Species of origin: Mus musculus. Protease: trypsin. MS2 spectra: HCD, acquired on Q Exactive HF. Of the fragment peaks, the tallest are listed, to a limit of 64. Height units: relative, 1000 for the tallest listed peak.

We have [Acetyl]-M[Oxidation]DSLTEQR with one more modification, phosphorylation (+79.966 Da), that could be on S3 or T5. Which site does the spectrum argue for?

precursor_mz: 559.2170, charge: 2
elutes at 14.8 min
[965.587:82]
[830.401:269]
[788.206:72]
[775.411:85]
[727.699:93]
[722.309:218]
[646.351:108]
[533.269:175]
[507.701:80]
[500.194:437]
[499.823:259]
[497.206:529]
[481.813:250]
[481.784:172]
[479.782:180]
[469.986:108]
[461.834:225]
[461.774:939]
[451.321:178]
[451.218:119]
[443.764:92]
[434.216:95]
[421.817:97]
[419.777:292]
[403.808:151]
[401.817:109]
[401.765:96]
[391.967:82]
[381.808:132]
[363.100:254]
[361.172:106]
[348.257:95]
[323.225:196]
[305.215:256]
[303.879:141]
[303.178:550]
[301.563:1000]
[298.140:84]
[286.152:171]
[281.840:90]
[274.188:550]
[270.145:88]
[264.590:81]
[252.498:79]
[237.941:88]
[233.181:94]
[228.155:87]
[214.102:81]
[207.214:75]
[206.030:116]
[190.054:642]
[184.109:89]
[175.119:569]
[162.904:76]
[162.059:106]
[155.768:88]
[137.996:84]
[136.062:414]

S3 is the modified position, so the peptide reads [Acetyl]-M[Oxidation]DS[Phospho]LTEQR. Take y4 at 533.269 and y5 at 646.351: this evidence fits S3 and not T5.

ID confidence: 0.99
Annotation:
- b1, 190.054
- y1, 175.119
- y2, 303.178
- y7-H3PO4, 830.401
- y4, 533.269
- y2-NH3, 286.152
- y5, 646.351
- a1, 162.059